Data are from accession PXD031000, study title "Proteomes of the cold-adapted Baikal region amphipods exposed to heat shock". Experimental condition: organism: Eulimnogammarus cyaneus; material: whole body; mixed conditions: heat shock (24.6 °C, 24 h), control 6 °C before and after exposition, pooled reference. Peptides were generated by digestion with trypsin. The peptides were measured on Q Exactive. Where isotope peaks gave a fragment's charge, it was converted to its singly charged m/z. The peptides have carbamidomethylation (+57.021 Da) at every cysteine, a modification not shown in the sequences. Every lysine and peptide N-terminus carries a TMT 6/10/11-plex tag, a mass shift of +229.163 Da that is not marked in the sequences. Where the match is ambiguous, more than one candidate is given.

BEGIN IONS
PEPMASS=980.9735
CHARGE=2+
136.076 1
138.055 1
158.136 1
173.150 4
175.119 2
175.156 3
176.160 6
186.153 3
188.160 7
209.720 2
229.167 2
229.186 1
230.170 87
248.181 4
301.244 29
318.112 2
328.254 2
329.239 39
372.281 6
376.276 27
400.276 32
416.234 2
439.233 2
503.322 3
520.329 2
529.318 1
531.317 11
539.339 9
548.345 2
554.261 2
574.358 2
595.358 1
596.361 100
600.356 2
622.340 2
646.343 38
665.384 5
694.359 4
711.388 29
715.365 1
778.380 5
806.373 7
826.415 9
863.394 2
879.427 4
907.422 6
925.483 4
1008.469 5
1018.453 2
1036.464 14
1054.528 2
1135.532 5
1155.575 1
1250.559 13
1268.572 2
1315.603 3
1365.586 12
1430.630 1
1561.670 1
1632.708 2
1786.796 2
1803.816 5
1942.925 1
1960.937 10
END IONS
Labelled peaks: 376.276: y1+ +K, 539.339: y2+ +Y, 596.361: y3+ +G, 711.388: y4+ +N[Deamidated], 826.415: y5+ +D, 925.483: y6+ +V, 1054.528: y7+ +E, 1155.575: y8+ +T, 1315.603: y9+ +C, 1430.630: y10+ +D, 1561.670: y11+ +M, 1632.708: y12+ +A, 329.239: b1+ +V, 400.276: b2+ +A, 531.317: b3+ +M, 646.343: b4+ +D, 806.373: b5+ +C, 907.422: b6+ +T, 1036.464: b7+ +E, 1135.532: b8+ +V, 1250.559: b9+ +D, 1365.586: b10+ +N[Deamidated], 694.359: y4-NH3+, 1018.453: b7-H2O+, 301.244: a1+, 372.281: a2+, 503.322: a3+, 778.380: a5+, 879.427: a6+, 1008.469: a7+, 1960.937: p+, 318.112: internal AMD, 136.076: immonium Y, 230.170: whole tag
ID: VAMDCTEVDN[Deamidated]GYK (0.99)
PTMs: deamidation on N10
Elemental formula: C77[13C]8H135N17[15N]2O29S2
Precursor mass error: +0.0 ppm
Share of listed intensity explained: 88%
Order not shown by the fragments: none